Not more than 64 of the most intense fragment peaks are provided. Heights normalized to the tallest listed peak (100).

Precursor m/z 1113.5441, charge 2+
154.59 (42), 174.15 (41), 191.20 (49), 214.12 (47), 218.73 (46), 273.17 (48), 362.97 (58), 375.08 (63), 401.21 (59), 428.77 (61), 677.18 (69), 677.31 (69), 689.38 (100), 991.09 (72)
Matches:
- NVLQFTEEKEAFISEEEIA (60%)
Neutral mass: 2225.074 Da
Ion assignments:
- b2, 214.12
- y6, 677.31

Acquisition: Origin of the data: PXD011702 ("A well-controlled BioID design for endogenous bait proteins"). Source species: Homo sapiens. Recorded for this sample: strain: HCT116; material: cells; treatment: doxorubicin and biotin; dose: doxorubicin 1 µM; biotin 50 µM; time: 24 h; medium: McCoy's 5A with dialyzed FBS; extract: streptavidin enrichment of biotinylated proteins. Proteolysis was carried out with trypsin. The instrument was Q Exactive. The software merged each recognised isotope cluster into one peak at charge 1.